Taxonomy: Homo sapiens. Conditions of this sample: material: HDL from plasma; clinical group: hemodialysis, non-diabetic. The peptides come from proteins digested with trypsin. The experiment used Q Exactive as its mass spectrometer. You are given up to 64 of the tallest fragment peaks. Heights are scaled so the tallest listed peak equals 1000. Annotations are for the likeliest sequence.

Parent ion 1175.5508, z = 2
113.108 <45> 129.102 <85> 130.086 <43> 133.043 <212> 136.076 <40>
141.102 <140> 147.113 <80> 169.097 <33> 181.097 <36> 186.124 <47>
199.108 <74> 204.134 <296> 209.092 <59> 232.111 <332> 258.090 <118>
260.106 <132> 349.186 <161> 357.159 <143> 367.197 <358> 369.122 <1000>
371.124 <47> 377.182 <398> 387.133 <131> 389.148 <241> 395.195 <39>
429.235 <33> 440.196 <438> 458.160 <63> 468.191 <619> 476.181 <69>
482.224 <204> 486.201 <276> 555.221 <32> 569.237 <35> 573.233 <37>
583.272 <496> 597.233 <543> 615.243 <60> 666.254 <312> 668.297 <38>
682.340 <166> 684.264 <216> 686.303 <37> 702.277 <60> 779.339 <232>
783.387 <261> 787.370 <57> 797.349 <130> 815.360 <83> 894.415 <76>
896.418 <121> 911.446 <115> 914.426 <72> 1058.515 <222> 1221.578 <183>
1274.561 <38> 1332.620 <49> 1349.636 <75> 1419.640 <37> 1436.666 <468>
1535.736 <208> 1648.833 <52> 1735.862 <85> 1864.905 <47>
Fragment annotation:
- y1-H2O, 129.102
- y1-NH3, 130.086
- immonium C(cam), 133.043
- immonium Y, 136.076
- y1, 147.113
- y2-H2O, 186.124
- a2, 199.108
- y2, 204.134
- b2-H2O, 209.092
- int. C(+57.02)V-CO, 232.111
- int. PC(+57.02), 258.090
- int. C(+57.02)V, 260.106
- y3-H2O, 349.186
- int. PC(+57.02)V, 357.159
- y3, 367.197
- b3-H2O, 369.122
- int. FQT, 377.182
- b3, 387.133
- int. C(+57.02)VE, 389.148
- int. VESL, 429.235
- b4-H2O, 468.191
- int. C(+57.02)VES, 476.181
- y4, 482.224
- b4, 486.201
- int. PC(+57.02)VES, 573.233
- y5, 583.272
- b5-H2O, 597.233
- b5, 615.243
- y6, 682.340
- b6-H2O, 684.264
- b6, 702.277
- y7, 783.387
- a7, 787.370
- b7-H2O, 797.349
- b7, 815.360
- y8-NH3, 894.415
- b8-H2O, 896.418
- y8, 911.446
- b8, 914.426
- y9, 1058.515
- y10, 1221.578
- b11-H2O, 1274.561
- y11-NH3, 1332.620
- y11, 1349.636
- y12-NH3, 1419.640
- y12, 1436.666
- y13, 1535.736
- y14, 1648.833
- y15, 1735.862
- y16, 1864.905
Peptide matches:
* EPC(+57.02)VESLVSQYFQTVTDYGK	99%
Modifications: carbamidomethylation on C3; Chemical formula: C104H156N24O36S; Theoretical neutral mass: 2349.0835 Da; Precursor mass error: +1.5 ppm; Species: Homo sapiens; Measured neutral mass: 2349.087 Da; Order not shown by the fragments: E1-C3